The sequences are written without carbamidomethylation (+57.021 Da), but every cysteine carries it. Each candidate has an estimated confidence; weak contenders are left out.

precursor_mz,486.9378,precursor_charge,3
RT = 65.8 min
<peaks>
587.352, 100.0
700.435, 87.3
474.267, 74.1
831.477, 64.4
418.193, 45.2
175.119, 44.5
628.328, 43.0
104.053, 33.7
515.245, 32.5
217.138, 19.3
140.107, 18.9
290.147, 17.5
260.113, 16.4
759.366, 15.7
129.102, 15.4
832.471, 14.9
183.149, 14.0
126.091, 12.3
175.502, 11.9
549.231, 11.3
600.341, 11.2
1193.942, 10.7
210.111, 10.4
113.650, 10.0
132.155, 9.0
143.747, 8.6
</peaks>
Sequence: SKSDPIMLLK[+56.0262]DR
Est. probability: 90%
Chemical formula: C63H111N17O20S
Precursor mass error: +0.3 ppm
Share of listed intensity explained: 74%
Residues whose order the peaks leave open: S1-D4
Labelled peaks:
<peaks>
587.352, 100.0 y(4)
700.435, 87.3 y(5)
474.267, 74.1 y(3)
831.477, 64.4 y(6)
418.193, 45.2 b(4)
175.119, 44.5 y(1)
628.328, 43.0 b(6)
104.053, 33.7 imm M
515.245, 32.5 b(5)
217.138, 19.3 unassigned
140.107, 18.9 unassigned
290.147, 17.5 y(2)
260.113, 16.4 unassigned
759.366, 15.7 b(7)
129.102, 15.4 unassigned
832.471, 14.9 unassigned
183.149, 14.0 unassigned
126.091, 12.3 unassigned
175.502, 11.9 unassigned
549.231, 11.3 unassigned
600.341, 11.2 unassigned
1193.942, 10.7 unassigned
210.111, 10.4 unassigned
113.650, 10.0 unassigned
132.155, 9.0 unassigned
143.747, 8.6 unassigned
</peaks>

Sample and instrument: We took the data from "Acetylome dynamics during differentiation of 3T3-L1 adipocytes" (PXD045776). Organism(s): Mus musculus. Sample details: strain: 3T3-L1; material: differentiating adipocyte cells; extract: acetyl-lysine peptide immunoaffinity enrichment. Protease used: trypsin. Instrument = Q Exactive HF.